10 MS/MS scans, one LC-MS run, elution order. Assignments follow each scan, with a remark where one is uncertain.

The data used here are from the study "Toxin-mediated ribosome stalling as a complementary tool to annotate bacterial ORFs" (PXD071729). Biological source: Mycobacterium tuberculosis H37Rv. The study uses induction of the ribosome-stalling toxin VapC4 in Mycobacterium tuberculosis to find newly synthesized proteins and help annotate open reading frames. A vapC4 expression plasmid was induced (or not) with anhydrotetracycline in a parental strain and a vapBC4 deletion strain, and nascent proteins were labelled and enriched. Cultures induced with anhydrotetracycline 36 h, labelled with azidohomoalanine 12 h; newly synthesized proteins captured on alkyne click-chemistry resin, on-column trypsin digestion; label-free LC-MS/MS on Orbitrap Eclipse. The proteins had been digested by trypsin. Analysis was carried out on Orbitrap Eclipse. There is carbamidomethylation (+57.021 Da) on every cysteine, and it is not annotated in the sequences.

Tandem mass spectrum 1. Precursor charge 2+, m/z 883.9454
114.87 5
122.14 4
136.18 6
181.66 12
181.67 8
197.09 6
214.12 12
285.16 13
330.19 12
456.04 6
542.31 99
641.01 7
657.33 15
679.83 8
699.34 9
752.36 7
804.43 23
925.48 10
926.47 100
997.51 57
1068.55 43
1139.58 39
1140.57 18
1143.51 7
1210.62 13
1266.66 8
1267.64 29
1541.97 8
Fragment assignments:
542.31  y6+
657.33  y7+ +N(+0.98)
926.47  y10+ +PTA
997.51  y11+ +A
1068.55  y12+ +A
1139.58  y13+ +A
1210.62  y14+ +A
1267.64  y15+ +G
214.12  b2+ +VN
285.16  b3+ +A
699.34  b8+
197.09  b2-NH3+
752.36  b9-H2O+
ID: VNASQGAAAAPTAN(+0.98)GPGGVR - very high
PTMs: deamidation on N14
Elemental formula: C72H119N25O27
Explained intensity: 76%
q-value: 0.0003
Taxon: Mycobacterium tuberculosis
Stretches of unproven order: V1-N2, S4-Q5, P11-A13, G15-R20

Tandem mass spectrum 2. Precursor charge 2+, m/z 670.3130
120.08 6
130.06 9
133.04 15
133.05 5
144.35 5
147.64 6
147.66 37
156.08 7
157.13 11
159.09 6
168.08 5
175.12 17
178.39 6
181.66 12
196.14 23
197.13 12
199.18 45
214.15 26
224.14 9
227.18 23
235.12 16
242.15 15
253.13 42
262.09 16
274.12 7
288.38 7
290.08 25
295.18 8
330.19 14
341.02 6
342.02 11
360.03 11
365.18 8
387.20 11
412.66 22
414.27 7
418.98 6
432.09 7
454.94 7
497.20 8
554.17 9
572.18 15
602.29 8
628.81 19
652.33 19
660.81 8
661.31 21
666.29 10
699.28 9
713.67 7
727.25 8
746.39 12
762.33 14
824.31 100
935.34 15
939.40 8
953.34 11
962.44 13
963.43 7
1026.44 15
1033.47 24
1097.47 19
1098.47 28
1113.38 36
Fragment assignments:
175.12  y1+ +R
666.29  y6+
939.40  y8+ +LC
1026.44  y9+ +S
1097.47  y10+ +A
242.15  b2+ +QI
602.29  y6-CH4SO+
962.44  y9-CH4SO+
1033.47  y10-CH4SO+
224.14  b2-H2O+
295.18  b3-H2O+
214.15  a2+
660.81  prec-H2O++
661.31  prec-NH3++
133.04  immonium C(cam)
1098.47  y10+ isotope
ID: QIASLCAM(+15.99)SGER via the M+1 peak - moderate

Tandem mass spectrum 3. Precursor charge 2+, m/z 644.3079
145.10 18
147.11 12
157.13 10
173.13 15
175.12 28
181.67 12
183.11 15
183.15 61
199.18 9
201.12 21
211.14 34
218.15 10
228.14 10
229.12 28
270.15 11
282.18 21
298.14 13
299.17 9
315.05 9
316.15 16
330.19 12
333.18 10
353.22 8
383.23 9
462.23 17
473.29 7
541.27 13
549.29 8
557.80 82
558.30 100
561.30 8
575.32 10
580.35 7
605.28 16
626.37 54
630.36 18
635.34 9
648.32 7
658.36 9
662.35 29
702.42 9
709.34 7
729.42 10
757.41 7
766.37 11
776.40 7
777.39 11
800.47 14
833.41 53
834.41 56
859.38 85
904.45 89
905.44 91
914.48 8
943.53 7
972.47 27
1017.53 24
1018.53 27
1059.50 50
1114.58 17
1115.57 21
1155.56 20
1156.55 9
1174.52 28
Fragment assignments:
147.11  y1+ +K
218.15  y2+ +A
333.18  y3+ +D
561.30  y5+ +VE
648.32  y6+ +S
859.38  y9+ +N(-17.03)GG
972.47  y10+ +I
1059.50  y11+ +S
1174.52  y12+ +D
229.12  b2+ +LD
316.15  b3+ +S
298.14  b3-H2O+
201.12  a2+
ID: LDSIN(-17.03)GGSVEDAK - moderate

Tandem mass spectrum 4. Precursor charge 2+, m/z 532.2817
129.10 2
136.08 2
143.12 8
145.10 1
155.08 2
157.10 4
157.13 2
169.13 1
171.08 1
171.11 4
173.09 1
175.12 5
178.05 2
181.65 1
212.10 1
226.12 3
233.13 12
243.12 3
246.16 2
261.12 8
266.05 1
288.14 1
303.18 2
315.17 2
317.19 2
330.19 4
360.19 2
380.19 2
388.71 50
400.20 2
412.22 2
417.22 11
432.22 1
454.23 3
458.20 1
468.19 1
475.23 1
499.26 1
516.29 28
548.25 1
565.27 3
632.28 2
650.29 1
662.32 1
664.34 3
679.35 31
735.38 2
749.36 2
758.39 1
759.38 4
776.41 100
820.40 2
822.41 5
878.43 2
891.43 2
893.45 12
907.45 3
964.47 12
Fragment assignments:
175.12  y1+ +R
246.16  y2+ +A
565.27  y4+ +W(+3.99)E
664.34  y5+ +V
735.38  y6+ +A
822.41  y7+ +S
893.45  y8+ +A
171.11  b2+ +AV
548.25  y4-NH3+
143.12  a2+
ID: AVASAVW(+3.99)EAR - low

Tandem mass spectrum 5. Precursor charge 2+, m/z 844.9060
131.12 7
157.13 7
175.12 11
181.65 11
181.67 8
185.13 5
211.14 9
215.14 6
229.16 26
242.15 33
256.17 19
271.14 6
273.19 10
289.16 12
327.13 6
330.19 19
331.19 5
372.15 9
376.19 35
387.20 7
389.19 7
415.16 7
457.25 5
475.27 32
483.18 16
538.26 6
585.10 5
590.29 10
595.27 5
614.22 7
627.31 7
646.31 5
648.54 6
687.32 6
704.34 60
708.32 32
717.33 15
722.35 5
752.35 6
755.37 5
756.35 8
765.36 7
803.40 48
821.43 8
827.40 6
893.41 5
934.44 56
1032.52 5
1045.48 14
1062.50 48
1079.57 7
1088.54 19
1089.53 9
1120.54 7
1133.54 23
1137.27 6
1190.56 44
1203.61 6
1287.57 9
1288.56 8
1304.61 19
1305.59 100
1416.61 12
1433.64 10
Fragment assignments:
175.12  y1+ +R
289.16  y3+ +GG
376.19  y4+ +S
475.27  y5+ +V
590.29  y6+ +D
704.34  y7+ +N
803.40  y8+ +V
934.44  y9+ +M
1062.50  y10+ +Q
1133.54  y11+ +A
1190.56  y12+ +G
1305.59  y13+ +N(+0.98)
1433.64  y14+ +Q
717.33  y14++
256.17  b3+ +AAL
627.31  b7+
755.37  b8+ +Q
457.25  y5-H2O+
1045.48  y10-NH3+
1287.57  y13-H2O+
1288.56  y13-NH3+
1416.61  y14-NH3+
708.32  y14-H2O++
765.36  y15-NH3++
538.26  b6-H2O+
157.13  AL-CO internal
185.13  AL internal
242.15  LQ internal
372.15  QN(+0.98)GA internal
ID: AALQN(+0.98)GAQMVNDVSGGR - very high
PTMs: deamidation on N5
Elemental formula: C67H113N23O26S
Explained intensity: 69%
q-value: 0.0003
Taxon: Mycobacterium tuberculosis
Stretches of unproven order: A1-L3

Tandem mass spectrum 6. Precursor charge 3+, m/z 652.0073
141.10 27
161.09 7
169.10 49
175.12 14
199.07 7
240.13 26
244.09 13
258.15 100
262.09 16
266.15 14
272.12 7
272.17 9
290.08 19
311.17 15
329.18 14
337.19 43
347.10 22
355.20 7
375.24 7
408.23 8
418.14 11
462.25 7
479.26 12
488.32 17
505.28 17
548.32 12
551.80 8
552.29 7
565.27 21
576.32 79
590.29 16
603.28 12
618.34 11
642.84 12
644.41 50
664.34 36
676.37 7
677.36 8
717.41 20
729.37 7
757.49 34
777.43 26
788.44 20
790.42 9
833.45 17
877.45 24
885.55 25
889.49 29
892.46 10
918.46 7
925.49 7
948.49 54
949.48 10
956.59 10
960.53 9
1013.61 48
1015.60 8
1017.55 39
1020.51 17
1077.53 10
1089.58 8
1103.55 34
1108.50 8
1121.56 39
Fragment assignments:
161.09  y2+ +AA
258.15  y3+ +P
329.18  y4+ +A
833.45  y10+
552.29  y18+++
565.27  b5+
664.34  b6+ +V
777.43  b7+ +L
892.46  b8+ +N(+0.98)
949.48  b9+ +G
1020.51  b10+ +A
1121.56  b11+ +T
729.37  b15++
240.13  y3-H2O+
311.17  y4-H2O+
1103.55  b11-H2O+
244.09  N(+0.98)GA internal
266.15  PPA internal
337.19  PPAA internal
408.23  PAAPA internal
479.26  PAAPAA internal
505.28  PPAAPA internal
ID: ADIQHVLN(+0.98)GATPPAAPAAPAA - very high
PTMs: deamidation on N8
Elemental formula: C86H136N24O28
Explained intensity: 38%
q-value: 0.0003
Taxon: Mycobacterium tuberculosis
Stretches of unproven order: A1-I3, Q4-H5, P12-A15, P16-A17

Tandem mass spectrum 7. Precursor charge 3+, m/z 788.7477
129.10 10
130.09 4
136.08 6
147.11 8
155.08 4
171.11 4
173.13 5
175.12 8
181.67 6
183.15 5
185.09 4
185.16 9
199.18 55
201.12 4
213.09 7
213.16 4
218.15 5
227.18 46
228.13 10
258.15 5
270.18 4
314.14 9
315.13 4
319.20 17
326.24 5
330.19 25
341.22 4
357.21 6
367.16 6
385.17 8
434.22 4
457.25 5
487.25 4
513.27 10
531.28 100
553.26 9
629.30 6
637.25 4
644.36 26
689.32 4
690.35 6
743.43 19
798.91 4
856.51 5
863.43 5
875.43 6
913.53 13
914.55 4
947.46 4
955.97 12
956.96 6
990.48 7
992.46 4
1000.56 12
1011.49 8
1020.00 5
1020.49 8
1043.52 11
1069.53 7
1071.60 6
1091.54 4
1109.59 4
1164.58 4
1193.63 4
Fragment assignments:
147.11  y1+ +K
218.15  y2+ +A
319.20  y3+ +T
434.22  y4+ +D
531.28  y5+ +P
644.36  y6+ +I
743.43  y7+ +V
856.51  y8+ +L
913.53  y9+ +G
1000.56  y10+ +S
1071.60  y11+ +A
798.91  y16++
863.43  y17++ +E
955.97  y19++ +AN
1020.00  y20++ +Q
1069.53  y21++ +V
227.18  b2+ +IL
326.24  b3+ +V
990.48  b9+
1091.54  b10+ +T
129.10  y1-H2O+
130.09  y1-NH3+
201.12  y2-NH3+
513.27  y5-H2O+
947.46  y19-NH3++
1011.49  y20-NH3++
199.18  a2+
171.11  GL internal
185.09  PD-CO internal
185.16  LV-CO internal
213.09  PD internal
213.16  LV internal
228.13  VQ internal
258.15  SGL internal
270.18  GLV internal
314.14  PDT internal
315.13  ANE internal
341.22  LVQ internal
357.21  SGLV internal
385.17  PDTA internal
1020.49  y20++ isotope
ID: ILVQANEAETTTASGLVIPDTAK + a sodium ion in place of a proton (+21.982 Da) (site open) - high
Taxon: Mycobacterium tuberculosis

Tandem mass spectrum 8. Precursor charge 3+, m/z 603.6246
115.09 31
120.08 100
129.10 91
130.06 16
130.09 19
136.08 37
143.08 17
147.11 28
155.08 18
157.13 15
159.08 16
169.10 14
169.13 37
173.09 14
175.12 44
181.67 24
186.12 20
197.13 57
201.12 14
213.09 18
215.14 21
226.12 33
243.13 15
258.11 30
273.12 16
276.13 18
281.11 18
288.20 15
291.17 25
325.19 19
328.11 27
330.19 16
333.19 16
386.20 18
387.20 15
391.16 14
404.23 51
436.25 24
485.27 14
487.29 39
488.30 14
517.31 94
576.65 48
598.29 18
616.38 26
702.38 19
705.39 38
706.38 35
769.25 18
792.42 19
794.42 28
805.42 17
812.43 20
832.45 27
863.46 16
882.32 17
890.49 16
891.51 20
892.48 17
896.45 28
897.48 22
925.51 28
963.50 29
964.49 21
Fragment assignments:
175.12  y1+ +R
333.19  y3+ +TG
404.23  y4+ +A
517.31  y5+ +L
616.38  y6+ +V
387.20  y4-NH3+
328.11  PDD internal
120.08  immonium F
ID: MLQTDEPDDFVLATGR via the M+1 peak - high
PTMs: none
Elemental formula: C77H122N20O28S
Explained intensity: 22%
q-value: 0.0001
Taxon: Mycobacterium tuberculosis
Stretches of unproven order: M1-F10, T14-G15

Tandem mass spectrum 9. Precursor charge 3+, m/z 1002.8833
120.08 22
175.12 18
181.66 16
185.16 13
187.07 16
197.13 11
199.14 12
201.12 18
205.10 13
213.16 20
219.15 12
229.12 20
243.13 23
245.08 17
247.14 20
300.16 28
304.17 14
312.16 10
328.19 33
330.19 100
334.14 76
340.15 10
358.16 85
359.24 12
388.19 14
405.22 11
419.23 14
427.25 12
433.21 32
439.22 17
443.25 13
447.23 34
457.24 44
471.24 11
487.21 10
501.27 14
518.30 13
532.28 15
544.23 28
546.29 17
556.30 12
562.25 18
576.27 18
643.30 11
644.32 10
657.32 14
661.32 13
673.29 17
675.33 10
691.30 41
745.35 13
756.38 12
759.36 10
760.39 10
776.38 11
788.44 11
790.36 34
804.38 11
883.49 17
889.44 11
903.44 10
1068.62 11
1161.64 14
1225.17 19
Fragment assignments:
175.12  y1+ +R
359.24  y3+ +LA
883.49  y8+
1225.17  y23++
756.38  b9+
457.24  y4-NH3+
ID: GTDVALGAADIILVRDDLNTVPQALDLAR via the M+1 peak - low

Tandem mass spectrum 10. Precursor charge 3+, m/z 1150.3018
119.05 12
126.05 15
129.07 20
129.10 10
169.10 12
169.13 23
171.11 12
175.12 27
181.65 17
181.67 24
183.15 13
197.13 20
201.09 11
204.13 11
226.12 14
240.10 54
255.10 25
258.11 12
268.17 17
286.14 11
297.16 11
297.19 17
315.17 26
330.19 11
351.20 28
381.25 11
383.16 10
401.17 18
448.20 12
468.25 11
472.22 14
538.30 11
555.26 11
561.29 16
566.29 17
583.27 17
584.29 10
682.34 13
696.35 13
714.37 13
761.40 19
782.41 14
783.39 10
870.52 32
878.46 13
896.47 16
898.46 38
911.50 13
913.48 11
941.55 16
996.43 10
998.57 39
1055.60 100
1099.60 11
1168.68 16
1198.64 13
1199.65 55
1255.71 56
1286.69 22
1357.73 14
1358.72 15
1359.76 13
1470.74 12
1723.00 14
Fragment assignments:
175.12  y1+ +R
870.52  y9+
941.55  y10+ +A
998.57  y11+ +G
1055.60  y12+ +G
1168.68  y13+ +I
1255.71  y14+ +S
1723.00  y19+
286.14  b3+ +LDG
714.37  b7+
583.27  b6-H2O+
696.35  b7-H2O+
896.47  b9-H2O+
226.12  PAG internal
268.17  PVA internal
315.17  SIGG internal
401.17  DGLD internal
472.22  VQM(+15.99)P internal
ID: LDGLDSLLSIVQM(+15.99)PAGVPVATVSIGGAGNAGLLAVR via the M+1 peak - high
PTMs: oxidation on M13
Elemental formula: C151H259N41O48S
Explained intensity: 38%
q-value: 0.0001
Taxon: Mycobacterium tuberculosis
Stretches of unproven order: L1-G3, L4-L7, L8-V17, P18-V22, G28-V35